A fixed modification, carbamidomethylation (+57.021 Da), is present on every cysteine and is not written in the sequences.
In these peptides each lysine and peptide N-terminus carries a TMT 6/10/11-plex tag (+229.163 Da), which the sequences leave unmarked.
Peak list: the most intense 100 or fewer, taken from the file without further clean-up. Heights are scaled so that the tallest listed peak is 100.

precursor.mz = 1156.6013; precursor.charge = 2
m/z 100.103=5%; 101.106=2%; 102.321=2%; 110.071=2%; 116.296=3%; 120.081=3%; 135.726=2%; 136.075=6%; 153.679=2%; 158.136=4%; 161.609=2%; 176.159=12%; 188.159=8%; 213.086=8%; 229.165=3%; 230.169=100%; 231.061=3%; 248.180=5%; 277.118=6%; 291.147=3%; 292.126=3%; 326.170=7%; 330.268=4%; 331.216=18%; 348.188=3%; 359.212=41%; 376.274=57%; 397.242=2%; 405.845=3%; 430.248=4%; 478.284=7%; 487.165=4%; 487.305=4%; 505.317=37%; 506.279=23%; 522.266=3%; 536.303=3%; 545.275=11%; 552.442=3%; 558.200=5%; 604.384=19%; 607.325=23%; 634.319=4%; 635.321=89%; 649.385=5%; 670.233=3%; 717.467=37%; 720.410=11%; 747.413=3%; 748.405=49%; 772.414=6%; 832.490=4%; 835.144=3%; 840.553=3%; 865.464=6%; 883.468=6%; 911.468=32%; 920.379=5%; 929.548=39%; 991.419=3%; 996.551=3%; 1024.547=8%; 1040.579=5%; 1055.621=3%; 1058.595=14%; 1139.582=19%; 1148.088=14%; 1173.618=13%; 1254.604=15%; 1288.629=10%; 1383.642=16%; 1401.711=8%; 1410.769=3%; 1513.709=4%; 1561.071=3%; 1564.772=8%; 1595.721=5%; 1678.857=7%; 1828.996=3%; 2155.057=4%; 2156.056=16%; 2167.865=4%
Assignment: EFEIYLDDEPDLVEK 0.99
PTMs: only the fixed ones
Matched intensity: 77%
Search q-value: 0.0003
Annotation: 120.081 F immonium, 136.075 Y immonium, 213.086 int PD, 230.169 tag ion, 231.061 int DD, 277.118 int FE, 326.170 int PDL, 331.216 a1, 359.212 b1, 376.274 y1, 478.284 a2, 487.305 y2-H2O, 505.317 y2, 506.279 b2, 604.384 y3, 607.325 a3, 635.321 b3, 717.467 y4, 720.410 a4, 748.405 b4, 832.490 y5, 883.468 a5, 911.468 b5, 929.548 y6, 996.551 a6, 1024.547 b6, 1040.579 y7-H2O, 1058.595 y7, 1139.582 b7, 1148.088 parent-NH3²⁺, 1173.618 y8, 1254.604 b8, 1383.642 b9, 1595.721 b11

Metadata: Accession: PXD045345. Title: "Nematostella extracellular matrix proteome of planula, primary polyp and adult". The material is from Nematostella vectensis. Experimental condition: material: decellularized mesoglea (extracellular matrix). Enzymatic digestion was performed using trypsin. Instrument = Q Exactive.